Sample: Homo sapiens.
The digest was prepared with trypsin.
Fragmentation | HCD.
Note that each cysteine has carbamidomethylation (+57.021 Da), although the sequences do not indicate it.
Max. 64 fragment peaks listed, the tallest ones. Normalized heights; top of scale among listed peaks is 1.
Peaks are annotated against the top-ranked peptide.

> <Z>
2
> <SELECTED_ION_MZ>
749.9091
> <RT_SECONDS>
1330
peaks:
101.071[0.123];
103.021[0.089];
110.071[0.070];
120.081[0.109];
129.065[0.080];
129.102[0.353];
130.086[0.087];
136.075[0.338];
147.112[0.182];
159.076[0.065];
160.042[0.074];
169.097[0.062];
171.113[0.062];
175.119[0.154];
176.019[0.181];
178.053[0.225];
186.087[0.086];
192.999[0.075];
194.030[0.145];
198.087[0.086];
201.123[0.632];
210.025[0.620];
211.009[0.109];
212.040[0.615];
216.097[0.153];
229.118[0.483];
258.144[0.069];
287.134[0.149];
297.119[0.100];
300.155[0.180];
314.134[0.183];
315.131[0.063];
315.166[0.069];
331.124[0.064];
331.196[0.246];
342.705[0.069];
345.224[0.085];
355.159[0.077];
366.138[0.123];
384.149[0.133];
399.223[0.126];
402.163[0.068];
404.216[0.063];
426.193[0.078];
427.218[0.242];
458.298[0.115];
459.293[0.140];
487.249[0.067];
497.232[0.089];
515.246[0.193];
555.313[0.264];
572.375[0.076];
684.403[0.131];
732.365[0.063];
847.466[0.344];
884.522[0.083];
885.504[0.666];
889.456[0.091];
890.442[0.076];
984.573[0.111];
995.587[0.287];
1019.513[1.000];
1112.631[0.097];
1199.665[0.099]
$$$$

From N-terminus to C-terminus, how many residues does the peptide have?
Its length is 15 residues.

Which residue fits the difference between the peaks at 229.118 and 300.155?
Gap 71.037: alanine (A), residue mass 71.037.

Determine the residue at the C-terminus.
Lysine, written K.

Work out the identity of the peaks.
  129.10 y1-H2O
  130.09 y1-NH3
  147.11 y1
  198.09 int ASG-H2O
  201.12 a2
  216.10 int ASG
  229.12 b2
  287.13 int ASGA
  300.16 b3
  314.13 int PTN(deam)
  315.17 int SGAV
  331.20 y3
  427.22 int PTN(deam)L
  459.29 y4
  487.25 a6
  497.23 b6-H2O
  515.25 b6
  555.31 int PTN(deam)LK
  572.38 y5
  885.50 y8
  984.57 y9
  1112.63 y11
  1199.67 y12

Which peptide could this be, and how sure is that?
DLASGAVPTN(deam)LKPSK, 99%

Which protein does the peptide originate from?
Microtubule-associated protein 1A (MAP1A, P78559), residues 298 to 312.

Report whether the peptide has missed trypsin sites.
No missed cleavages.